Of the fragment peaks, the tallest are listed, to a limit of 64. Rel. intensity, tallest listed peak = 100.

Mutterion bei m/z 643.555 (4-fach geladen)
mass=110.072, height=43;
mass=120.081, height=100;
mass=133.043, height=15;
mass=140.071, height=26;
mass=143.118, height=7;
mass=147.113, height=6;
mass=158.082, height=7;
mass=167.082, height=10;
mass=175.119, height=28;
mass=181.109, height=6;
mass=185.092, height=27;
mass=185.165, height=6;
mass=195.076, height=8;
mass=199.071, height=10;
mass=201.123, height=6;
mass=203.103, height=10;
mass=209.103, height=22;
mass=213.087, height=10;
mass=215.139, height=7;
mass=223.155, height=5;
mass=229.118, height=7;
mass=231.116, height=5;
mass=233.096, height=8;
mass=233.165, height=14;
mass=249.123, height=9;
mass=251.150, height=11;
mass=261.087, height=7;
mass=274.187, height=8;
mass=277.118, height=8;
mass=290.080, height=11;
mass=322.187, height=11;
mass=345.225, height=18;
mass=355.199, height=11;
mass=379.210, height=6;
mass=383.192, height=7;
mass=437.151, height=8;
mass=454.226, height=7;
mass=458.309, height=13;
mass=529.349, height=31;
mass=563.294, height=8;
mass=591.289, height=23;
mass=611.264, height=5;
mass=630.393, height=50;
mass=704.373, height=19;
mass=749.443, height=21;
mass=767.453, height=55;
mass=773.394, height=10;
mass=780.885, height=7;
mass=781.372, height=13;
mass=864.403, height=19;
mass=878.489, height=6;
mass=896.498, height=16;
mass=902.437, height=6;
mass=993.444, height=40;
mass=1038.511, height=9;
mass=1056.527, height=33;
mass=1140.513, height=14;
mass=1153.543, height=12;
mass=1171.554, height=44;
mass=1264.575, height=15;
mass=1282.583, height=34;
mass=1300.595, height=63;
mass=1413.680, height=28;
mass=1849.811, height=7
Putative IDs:
* ETGLAHLC[Carbamidomethyl]EFIEDC[Carbamidomethyl]EHTALAVR - 0.99
Theoretical neutral mass: 2570.1894 Da
Intensity explained: 79%
Bonds covered: 14 of 21
Precursor neutral mass: 2570.191 Da
Identified fragments: Imm-H = 110.07; Imm-F = 120.08; Imm-C(cam) = 133.04; y1 = 175.12; int AH-CO = 181.11; a2 = 203.10; int AH = 209.10; b2-H2O = 213.09; int HL-CO = 223.16; int EF-CO = 249.12; int HL = 251.15; y2 = 274.19; int EF = 277.12; int C[Carbamidomethyl]E = 290.08; int LAH = 322.19; y3 = 345.23; int GLAH = 379.21; b4-H2O = 383.19; int C[Carbamidomethyl]EF = 437.15; b5-H2O = 454.23; y4 = 458.31; y5 = 529.35; b6-H2O = 591.29; y6 = 630.39; b7-H2O = 704.37; y7-H2O = 749.44; y7 = 767.45; y13++ = 780.89; b8-H2O = 864.40; y8-H2O = 878.49; y8 = 896.50; b9-H2O = 993.44; y9-H2O = 1038.51; y9 = 1056.53; b10-H2O = 1140.51; y10-H2O = 1153.54; y10 = 1171.55; y11-H2O = 1282.58; y11 = 1300.60; y12 = 1413.68; y15 = 1849.81

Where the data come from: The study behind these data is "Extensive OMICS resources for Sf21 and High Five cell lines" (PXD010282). The study's record names Spodoptera frugiperda and Trichoplusia ni. Conditions of this sample: strain: Sf21; material: cells; extract: tryptic peptides, high pH reversed-phase prefractionated; method: MaxQuant Andromeda peak list, HCD FTMS. The protease here was trypsin. These are deconvoluted peaks, so an ion of higher charge, the precursor included, can appear at its 1+ m/z.